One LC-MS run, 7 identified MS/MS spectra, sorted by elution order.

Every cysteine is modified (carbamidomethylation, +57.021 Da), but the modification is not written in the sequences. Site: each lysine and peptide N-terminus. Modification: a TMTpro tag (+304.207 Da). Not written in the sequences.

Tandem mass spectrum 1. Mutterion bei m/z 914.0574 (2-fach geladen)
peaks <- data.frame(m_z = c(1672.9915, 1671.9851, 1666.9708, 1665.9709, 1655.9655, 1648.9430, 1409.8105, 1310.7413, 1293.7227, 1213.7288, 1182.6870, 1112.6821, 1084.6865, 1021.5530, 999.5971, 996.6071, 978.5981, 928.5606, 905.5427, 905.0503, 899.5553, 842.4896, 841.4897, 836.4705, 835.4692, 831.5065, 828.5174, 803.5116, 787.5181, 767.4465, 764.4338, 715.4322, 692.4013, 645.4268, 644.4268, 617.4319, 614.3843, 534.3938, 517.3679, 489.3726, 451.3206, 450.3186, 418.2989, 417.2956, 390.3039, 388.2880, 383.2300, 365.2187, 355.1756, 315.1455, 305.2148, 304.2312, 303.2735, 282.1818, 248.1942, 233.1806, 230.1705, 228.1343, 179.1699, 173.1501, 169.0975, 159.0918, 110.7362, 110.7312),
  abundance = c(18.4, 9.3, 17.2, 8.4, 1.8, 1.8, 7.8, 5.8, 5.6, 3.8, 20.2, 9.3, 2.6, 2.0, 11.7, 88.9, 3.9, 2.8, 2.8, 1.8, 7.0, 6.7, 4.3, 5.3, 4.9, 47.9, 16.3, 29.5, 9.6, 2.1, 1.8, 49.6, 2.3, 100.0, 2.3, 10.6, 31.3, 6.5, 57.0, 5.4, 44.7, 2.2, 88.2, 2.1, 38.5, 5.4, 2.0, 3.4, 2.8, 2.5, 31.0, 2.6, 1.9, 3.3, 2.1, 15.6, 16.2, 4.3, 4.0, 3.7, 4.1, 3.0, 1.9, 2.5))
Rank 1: IVQWPAITYK - secure, 99%
Interpreted peaks: 159.0918 [imm. W]; 169.0975 [int(PA)]; 228.1343 [int(VQ)]; 282.1818 [int(PAI)]; 305.2148 [whole tag]; 315.1455 [int(QW)]; 355.1756 [int(WPA)]; 383.2300 [int(PAIT)]; 390.3039 [a1]; 418.2989 [b1]; 451.3206 [y1]; 489.3726 [a2]; 517.3679 [b2]; 614.3843 [y2]; 617.4319 [a3]; 645.4268 [b3]; 715.4322 [y3]; 803.5116 [a4]; 828.5174 [y4]; 831.5065 [b4]; 899.5553 [y5]; 905.0503 [precursor-H2O 2+]; 905.5427 [precursor-NH3 2+]; 928.5606 [b5]; 978.5981 [y6-H2O]; 996.6071 [y6]; 999.5971 [b6]; 1084.6865 [a7]; 1112.6821 [b7]; 1182.6870 [y7]; 1213.7288 [b8]; 1293.7227 [y8-NH3]; 1310.7413 [y8]; 1409.8105 [y9]

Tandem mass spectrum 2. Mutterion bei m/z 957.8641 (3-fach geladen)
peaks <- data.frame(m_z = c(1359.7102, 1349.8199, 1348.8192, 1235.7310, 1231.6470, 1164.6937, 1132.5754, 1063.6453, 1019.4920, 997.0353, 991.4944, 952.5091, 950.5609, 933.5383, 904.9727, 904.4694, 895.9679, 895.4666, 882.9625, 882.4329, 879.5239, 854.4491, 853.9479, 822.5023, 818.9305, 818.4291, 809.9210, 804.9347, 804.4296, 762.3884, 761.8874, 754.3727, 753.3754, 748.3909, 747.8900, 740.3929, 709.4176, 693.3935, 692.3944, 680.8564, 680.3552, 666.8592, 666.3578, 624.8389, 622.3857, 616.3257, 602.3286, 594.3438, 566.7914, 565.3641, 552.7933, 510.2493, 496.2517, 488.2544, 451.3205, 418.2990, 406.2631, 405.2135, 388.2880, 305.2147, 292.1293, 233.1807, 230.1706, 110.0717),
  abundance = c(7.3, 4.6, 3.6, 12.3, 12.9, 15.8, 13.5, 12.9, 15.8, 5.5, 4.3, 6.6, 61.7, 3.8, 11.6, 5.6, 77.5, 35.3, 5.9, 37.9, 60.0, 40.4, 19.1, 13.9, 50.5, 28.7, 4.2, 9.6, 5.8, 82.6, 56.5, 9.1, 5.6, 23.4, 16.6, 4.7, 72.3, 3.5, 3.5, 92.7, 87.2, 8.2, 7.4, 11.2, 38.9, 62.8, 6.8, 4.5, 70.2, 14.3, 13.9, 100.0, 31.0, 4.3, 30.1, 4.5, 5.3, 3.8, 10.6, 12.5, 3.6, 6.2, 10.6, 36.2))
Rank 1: TTSCQHLVQYLATIAGISGNK at M+1 - secure, 99%
Interpreted peaks: 110.0717 [imm. H]; 292.1293 [int(QY)]; 305.2147 [whole tag]; 405.2135 [int(QYL)]; 406.2631 [b1]; 451.3205 [y1]; 510.2493 [b6 2+]; 565.3641 [y2]; 566.7914 [b7 2+]; 594.3438 [b3]; 616.3257 [b8 2+]; 622.3857 [y3]; 680.3552 [b9 2+]; 680.8564 [b9 2+ 13C]; 692.3944 [y4-NH3]; 693.3935 [y4-NH3 13C]; 709.4176 [y4]; 753.3754 [b10-NH3 2+]; 754.3727 [b4]; 761.8874 [b10 2+]; 762.3884 [b10 2+ 13C]; 809.9210 [b11-NH3 2+]; 818.4291 [b11 2+]; 818.9305 [b11 2+ 13C]; 822.5023 [y5]; 853.9479 [b12 2+]; 854.4491 [b12 2+ 13C]; 879.5239 [y6]; 882.4329 [b5]; 895.4666 [b13-H2O 2+]; 895.9679 [b13-H2O 2+ 13C]; 904.4694 [b13 2+]; 904.9727 [b13 2+ 13C]; 933.5383 [y7-NH3]; 950.5609 [y7]; 952.5091 [b14-NH3 2+]; 991.4944 [a6]; 1019.4920 [b6]; 1063.6453 [y8]; 1132.5754 [b7]; 1164.6937 [y9]; 1231.6470 [b8]; 1235.7310 [y10]; 1348.8192 [y11]; 1349.8199 [y11 13C]; 1359.7102 [b9]

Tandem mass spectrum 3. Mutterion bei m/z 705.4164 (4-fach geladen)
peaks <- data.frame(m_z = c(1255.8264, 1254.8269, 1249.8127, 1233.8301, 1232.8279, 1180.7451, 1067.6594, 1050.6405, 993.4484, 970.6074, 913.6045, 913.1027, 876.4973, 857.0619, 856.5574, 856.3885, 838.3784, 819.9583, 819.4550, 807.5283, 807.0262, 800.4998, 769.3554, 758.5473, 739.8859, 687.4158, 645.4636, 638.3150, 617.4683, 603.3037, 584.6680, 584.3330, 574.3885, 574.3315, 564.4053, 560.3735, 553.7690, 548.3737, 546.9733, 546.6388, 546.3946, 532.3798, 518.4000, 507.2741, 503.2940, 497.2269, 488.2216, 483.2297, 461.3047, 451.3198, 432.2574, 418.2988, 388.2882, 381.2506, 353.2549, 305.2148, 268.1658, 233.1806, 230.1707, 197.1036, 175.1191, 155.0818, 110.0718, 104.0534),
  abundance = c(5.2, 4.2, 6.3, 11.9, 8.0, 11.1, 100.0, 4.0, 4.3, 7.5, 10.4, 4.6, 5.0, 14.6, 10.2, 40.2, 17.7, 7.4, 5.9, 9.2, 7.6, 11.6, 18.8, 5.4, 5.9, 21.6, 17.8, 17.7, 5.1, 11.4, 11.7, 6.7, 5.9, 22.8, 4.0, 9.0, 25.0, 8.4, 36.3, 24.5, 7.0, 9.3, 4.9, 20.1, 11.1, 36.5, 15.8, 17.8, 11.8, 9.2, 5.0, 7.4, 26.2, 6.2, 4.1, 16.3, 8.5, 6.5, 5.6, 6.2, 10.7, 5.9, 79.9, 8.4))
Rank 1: SDMMSHLVKIPGIIIAASAVR at M+1 - secure, 99%
Interpreted peaks: 104.0534 [imm. M]; 110.0718 [imm. H]; 155.0818 [int(PG)]; 175.1191 [y1]; 268.1658 [int(IPG)]; 305.2148 [whole tag]; 381.2506 [int(IPGI)]; 432.2574 [y4]; 488.2216 [b6-H2O 2+]; 497.2269 [b6 2+]; 503.2940 [y5]; 507.2741 [b2]; 518.4000 [int(KI-CO)]; 532.3798 [int(VK)]; 546.3946 [int(KI)]; 546.6388 [b9 3+]; 546.9733 [b9 3+ 13C]; 553.7690 [b7 2+]; 574.3315 [y6]; 584.3330 [b10 3+]; 584.6680 [b10 3+ 13C]; 603.3037 [b8 2+]; 638.3150 [b3]; 645.4636 [int(LVK)]; 687.4158 [y7]; 758.5473 [int(LVKI)]; 769.3554 [b4]; 800.4998 [y8]; 807.0262 [y13 2+]; 807.5283 [y13 2+ 13C]; 819.4550 [b9 2+]; 819.9583 [b9 2+ 13C]; 838.3784 [b5-H2O]; 856.3885 [b5]; 856.5574 [y14 2+]; 857.0619 [y14 2+ 13C]; 913.1027 [y15 2+]; 913.6045 [y15 2+ 13C]; 970.6074 [y10]; 993.4484 [b6]; 1050.6405 [y11-NH3]; 1067.6594 [y11]; 1180.7451 [y12]

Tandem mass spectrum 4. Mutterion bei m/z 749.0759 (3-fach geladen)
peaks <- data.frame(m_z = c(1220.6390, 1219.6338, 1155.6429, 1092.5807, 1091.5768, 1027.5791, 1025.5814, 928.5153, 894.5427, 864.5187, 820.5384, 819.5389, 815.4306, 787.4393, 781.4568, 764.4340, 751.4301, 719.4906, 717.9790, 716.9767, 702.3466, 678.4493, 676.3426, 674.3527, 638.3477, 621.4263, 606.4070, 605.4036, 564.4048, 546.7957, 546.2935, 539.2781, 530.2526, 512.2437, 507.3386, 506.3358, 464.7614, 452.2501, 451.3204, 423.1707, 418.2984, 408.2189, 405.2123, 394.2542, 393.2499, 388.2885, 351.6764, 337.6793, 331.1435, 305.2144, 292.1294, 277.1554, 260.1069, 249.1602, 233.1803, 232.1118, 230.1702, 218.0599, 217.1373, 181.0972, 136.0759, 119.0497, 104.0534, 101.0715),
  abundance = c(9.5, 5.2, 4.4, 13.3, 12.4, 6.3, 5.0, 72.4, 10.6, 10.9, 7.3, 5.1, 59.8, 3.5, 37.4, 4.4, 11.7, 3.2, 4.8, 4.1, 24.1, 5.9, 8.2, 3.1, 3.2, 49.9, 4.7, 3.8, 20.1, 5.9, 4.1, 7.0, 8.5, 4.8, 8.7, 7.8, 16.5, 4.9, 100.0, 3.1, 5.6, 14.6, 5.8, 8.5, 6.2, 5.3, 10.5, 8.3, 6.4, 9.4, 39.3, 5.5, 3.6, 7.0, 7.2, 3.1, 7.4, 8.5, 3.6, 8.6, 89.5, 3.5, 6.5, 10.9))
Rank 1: M(ox)SYLLYQMLCGIK at M+1 - secure, 99%
Interpreted peaks: 101.0715 [imm. Q]; 104.0534 [imm. M]; 136.0759 [imm. Y]; 218.0599 [int(CG)]; 232.1118 [int(QM-CO)]; 249.1602 [int(YL-CO)]; 260.1069 [int(QM)]; 277.1554 [int(YL)]; 292.1294 [int(YQ)]; 305.2144 [whole tag]; 331.1435 [int(LCG)]; 405.2123 [int(LYQ)]; 423.1707 [int(YQM)]; 451.3204 [y1]; 452.2501 [b1]; 539.2781 [b2]; 564.4048 [y2]; 621.4263 [y3]; 638.3477 [b3-CH4SO]; 674.3527 [a3]; 702.3466 [b3]; 751.4301 [b4-CH4SO]; 764.4340 [y4-NH3]; 781.4568 [y4]; 787.4393 [a4]; 815.4306 [b4]; 864.5187 [b5-CH4SO]; 894.5427 [y5]; 928.5153 [b5]; 1025.5814 [y6]; 1027.5791 [b6-CH4SO]; 1091.5768 [b6]; 1092.5807 [b6 13C]; 1155.6429 [b7-CH4SO]; 1219.6338 [b7]; 1220.6390 [b7 13C]

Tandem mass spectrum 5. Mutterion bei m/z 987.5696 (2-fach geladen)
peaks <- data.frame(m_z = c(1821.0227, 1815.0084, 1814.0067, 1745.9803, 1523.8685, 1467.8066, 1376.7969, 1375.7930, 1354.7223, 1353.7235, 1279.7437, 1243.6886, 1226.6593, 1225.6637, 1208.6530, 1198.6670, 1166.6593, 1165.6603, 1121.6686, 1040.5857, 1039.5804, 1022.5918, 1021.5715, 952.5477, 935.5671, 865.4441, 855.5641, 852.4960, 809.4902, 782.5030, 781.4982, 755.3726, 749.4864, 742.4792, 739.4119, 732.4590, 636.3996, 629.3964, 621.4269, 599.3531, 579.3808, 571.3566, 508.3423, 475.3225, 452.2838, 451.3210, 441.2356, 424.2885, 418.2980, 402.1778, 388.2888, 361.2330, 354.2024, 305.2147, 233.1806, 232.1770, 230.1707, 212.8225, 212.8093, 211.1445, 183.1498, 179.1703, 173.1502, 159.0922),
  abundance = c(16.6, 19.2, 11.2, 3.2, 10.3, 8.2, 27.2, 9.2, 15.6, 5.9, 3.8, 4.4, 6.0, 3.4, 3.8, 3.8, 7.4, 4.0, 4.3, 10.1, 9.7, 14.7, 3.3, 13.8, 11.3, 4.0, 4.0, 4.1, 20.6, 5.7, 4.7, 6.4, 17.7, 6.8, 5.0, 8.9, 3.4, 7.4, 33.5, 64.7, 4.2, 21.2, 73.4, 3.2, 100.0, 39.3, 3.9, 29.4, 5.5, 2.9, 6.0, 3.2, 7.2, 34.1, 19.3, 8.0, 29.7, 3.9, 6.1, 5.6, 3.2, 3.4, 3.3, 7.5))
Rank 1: FFPLE(me)SWQIGK - probable, 90%
Interpreted peaks: 159.0922 [imm. W]; 183.1498 [int(PL-CO)]; 211.1445 [int(PL)]; 305.2147 [whole tag]; 354.2024 [int(PLE(me))]; 402.1778 [int(SWQ)]; 424.2885 [a1]; 441.2356 [int(PLE(me)S)]; 451.3210 [y1]; 452.2838 [b1]; 508.3423 [y2]; 571.3566 [a2]; 599.3531 [b2]; 621.4269 [y3]; 732.4590 [y4-NH3]; 749.4864 [y4]; 755.3726 [int(PLE(me)SWQ)]; 781.4982 [a4]; 809.4902 [b4]; 935.5671 [y5]; 952.5477 [b5]; 1021.5715 [b6-H2O]; 1022.5918 [y6]; 1039.5804 [b6]; 1040.5857 [b6 13C]; 1165.6603 [y7]; 1225.6637 [b7]; 1353.7235 [b8]; 1375.7930 [y9]

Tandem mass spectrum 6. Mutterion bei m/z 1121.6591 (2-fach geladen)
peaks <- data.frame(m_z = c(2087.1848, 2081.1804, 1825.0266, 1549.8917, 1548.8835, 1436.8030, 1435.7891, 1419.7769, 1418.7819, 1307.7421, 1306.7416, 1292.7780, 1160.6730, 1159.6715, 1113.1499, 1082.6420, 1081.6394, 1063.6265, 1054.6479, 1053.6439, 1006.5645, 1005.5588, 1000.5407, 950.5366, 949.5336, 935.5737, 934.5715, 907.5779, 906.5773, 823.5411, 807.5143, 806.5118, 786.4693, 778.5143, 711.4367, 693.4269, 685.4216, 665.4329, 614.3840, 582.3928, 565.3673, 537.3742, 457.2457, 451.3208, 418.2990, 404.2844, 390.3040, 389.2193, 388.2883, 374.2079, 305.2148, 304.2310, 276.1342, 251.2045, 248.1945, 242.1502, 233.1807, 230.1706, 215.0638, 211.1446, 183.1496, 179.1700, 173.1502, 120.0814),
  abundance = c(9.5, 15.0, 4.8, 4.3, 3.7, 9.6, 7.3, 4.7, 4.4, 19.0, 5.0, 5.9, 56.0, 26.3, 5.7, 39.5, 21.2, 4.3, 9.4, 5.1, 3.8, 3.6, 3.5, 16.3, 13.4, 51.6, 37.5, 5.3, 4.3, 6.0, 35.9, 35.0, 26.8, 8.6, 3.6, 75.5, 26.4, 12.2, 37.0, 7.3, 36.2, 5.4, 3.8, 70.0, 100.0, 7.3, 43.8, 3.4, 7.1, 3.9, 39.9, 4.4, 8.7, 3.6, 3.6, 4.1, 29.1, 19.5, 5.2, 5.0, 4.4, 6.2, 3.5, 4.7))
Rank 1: IFQIQFPLYTAYK at M+2 - secure, 99%
Interpreted peaks: 120.0814 [imm. F]; 183.1496 [int(PL-CO)]; 211.1446 [int(PL)]; 242.1502 [int(QI)]; 276.1342 [int(FQ)]; 305.2148 [whole tag]; 374.2079 [int(PLY)]; 389.2193 [int(FQI)]; 390.3040 [a1]; 418.2990 [b1]; 451.3208 [y1]; 537.3742 [a2]; 565.3673 [b2]; 614.3840 [y2]; 665.4329 [a3]; 685.4216 [y3]; 693.4269 [b3]; 778.5143 [a4]; 786.4693 [y4]; 806.5118 [b4]; 807.5143 [b4 13C]; 906.5773 [a5]; 907.5779 [a5 13C]; 934.5715 [b5]; 935.5737 [b5 13C]; 949.5336 [y5]; 950.5366 [y5 13C]; 1053.6439 [a6]; 1054.6479 [a6 13C]; 1063.6265 [b6-H2O]; 1081.6394 [b6]; 1082.6420 [b6 13C]; 1159.6715 [y7]; 1160.6730 [b7-H2O]; 1306.7416 [y8]; 1307.7421 [y8 13C]

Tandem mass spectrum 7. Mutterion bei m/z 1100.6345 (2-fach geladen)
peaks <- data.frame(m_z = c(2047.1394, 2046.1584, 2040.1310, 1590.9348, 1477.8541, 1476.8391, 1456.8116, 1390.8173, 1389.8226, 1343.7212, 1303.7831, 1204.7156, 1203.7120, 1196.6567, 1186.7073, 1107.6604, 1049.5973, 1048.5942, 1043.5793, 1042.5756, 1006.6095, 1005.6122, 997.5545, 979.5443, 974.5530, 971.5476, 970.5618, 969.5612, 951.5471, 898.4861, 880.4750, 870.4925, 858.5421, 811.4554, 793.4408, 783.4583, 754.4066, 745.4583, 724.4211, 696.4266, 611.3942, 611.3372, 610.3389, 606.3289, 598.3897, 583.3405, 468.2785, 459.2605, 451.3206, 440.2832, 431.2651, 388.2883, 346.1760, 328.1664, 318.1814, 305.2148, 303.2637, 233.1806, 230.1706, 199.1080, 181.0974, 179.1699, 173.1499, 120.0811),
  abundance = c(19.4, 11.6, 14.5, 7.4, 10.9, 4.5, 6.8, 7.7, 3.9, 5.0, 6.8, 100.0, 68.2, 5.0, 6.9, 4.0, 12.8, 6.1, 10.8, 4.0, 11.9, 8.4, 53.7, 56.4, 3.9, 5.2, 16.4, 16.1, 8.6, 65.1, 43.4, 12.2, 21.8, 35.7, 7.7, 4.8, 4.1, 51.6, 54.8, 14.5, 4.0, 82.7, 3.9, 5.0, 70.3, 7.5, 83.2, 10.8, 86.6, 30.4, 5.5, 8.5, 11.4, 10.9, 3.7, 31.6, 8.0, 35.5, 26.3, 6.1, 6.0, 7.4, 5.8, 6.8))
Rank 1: YE(me)ISSVPTFLFFK - probable, 90%
Interpreted peaks: 120.0811 [imm. F]; 181.0974 [int(PT-H2O)]; 199.1080 [int(PT)]; 305.2148 [whole tag]; 328.1664 [int(PTF-H2O)]; 346.1760 [int(PTF)]; 440.2832 [a1]; 451.3206 [y1]; 459.2605 [int(PTFL)]; 468.2785 [b1]; 583.3405 [a2]; 598.3897 [y2]; 606.3289 [int(PTFLF)]; 611.3372 [b2]; 696.4266 [a3]; 724.4211 [b3]; 745.4583 [y3]; 783.4583 [a4]; 793.4408 [b4-H2O]; 811.4554 [b4]; 858.5421 [y4]; 870.4925 [a5]; 880.4750 [b5-H2O]; 898.4861 [b5]; 969.5612 [a6]; 970.5618 [a6 13C]; 979.5443 [b6-H2O]; 997.5545 [b6]; 1005.6122 [y5]; 1203.7120 [y7]; 1204.7156 [y7 13C]; 1389.8226 [y9]; 1476.8391 [y10]

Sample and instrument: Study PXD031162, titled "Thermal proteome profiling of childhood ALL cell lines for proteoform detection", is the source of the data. The sample derives from Homo sapiens. Enzymatic digestion was performed using trypsin. For these measurements the instrument was Q Exactive HF and fragmentation was done by HCD.